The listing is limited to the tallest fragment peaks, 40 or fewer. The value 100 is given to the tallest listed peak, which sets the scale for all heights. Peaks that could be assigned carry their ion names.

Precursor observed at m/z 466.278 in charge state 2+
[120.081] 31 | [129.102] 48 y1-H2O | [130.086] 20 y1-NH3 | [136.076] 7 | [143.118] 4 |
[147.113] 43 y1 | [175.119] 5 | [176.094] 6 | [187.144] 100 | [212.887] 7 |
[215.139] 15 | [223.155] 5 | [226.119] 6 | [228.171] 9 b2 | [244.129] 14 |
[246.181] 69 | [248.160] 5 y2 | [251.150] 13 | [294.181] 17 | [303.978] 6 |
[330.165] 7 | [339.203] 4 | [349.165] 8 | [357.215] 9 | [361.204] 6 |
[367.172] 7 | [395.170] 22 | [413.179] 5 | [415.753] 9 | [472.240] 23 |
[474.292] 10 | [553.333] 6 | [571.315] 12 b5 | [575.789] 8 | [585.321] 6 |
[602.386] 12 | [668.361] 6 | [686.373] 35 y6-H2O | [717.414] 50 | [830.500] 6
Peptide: KVLDDLTK
P(correct): 0.80
Close rivals: anything else, probability 0.20
Measured neutral mass: 930.541 Da

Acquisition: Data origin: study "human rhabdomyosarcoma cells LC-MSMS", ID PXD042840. The sample was prepared from Homo sapiens. Experimental condition: strain: RD cell line; EV-A71 strain H; material: cells; medium: DMEM with 2% FBS; treatment: EV-A71 infection + Pien Tze Huang; dose: 20 µg/mL Pien Tze Huang; MOI 0.01; time: 24 h. Digest: trypsin. Acquisition: HCD on Q Exactive HF.